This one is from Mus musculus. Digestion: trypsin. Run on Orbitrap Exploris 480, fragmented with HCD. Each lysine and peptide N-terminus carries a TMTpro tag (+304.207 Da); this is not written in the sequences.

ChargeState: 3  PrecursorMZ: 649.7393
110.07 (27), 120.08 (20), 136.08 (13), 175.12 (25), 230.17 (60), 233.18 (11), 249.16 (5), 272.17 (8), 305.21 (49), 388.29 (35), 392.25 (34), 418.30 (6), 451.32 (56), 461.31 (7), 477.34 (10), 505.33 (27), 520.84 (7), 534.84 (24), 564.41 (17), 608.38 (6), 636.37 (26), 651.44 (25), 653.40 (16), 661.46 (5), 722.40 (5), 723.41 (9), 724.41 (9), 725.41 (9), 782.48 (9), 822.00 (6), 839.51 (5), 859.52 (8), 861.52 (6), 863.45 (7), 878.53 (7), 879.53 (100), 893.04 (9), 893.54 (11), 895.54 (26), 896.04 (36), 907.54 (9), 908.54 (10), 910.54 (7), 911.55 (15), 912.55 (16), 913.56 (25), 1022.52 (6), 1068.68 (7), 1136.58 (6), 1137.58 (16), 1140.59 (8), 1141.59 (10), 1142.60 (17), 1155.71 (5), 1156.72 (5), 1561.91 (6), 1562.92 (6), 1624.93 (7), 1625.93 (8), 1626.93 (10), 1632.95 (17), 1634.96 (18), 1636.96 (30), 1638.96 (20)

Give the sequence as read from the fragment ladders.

Converting the precursor at m/z 649.7393 (3+) to neutral mass gives 1946.196 Da.

y series read C-terminus first; origin at water plus a proton (19.018):
y1 451.32: +432.30 = K(+304.21)
y2 564.41: +113.09 = L/I
y3 651.44: +87.03 = S
y4 782.48: +131.04 = M
y5 879.53: +97.05 = P
Gap between the last y ion and the whole peptide (MH+): 1067.67 = residues not identified by this step

b ions read from the N-terminal end; the starting point is a proton (1.007):
b1 392.25: +391.24 = S with the terminal +304.21
b2 505.33: +113.08 = L/I
b3 636.37: +131.04 = M
b4 1068.68: +432.31 = K(+304.21)

The peptide that matches is SIMKPMSLK, with a calculated mass of 1946.188 Da. Caveat: nothing in these steps tells L from I.

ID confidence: secure, 99%
Labelled peaks:
- whole tag, 305.21
- b1, 392.25
- y1, 451.32
- a2, 477.34
- b2, 505.33
- b4++, 534.84
- y2, 564.41
- a3, 608.38
- b3, 636.37
- y3, 651.44
- y4, 782.48
- y5-H2O, 861.52
- y5, 879.53
- b4, 1068.68